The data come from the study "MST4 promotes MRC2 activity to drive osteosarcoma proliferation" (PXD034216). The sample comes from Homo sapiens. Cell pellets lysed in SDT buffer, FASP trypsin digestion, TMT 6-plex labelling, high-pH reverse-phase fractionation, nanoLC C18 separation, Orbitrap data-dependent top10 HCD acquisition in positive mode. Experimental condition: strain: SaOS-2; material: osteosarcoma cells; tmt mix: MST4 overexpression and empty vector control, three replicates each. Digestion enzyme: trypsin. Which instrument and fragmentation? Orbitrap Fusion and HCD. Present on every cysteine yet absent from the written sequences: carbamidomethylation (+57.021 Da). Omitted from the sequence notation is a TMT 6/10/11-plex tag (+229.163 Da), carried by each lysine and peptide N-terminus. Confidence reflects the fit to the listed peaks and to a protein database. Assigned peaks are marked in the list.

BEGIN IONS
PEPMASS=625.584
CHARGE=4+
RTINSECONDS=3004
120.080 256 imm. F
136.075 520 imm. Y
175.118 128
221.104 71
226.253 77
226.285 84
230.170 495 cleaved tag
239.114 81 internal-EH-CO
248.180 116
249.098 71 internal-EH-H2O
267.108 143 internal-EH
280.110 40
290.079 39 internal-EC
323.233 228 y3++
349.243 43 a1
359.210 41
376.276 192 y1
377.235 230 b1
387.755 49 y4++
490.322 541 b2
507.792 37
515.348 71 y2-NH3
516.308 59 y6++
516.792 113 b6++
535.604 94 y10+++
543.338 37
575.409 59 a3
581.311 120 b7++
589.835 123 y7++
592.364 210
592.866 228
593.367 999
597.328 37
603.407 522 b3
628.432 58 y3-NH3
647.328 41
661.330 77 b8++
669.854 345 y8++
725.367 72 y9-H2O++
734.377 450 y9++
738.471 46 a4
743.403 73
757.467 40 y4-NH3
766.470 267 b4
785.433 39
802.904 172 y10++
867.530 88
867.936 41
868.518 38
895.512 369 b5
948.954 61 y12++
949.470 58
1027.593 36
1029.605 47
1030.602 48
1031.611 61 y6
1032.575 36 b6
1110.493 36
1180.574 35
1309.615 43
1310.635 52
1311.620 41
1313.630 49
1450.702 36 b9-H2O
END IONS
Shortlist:
1) FLIYEHECFQEELRK (0.99)
PTMs: only the fixed ones | Theoretical neutral mass: 2498.3034 Da | Explained intensity: 68% | Neutral mass: 2498.307 Da | Order not fixed by the main ion series: Q10-E11, L13-R14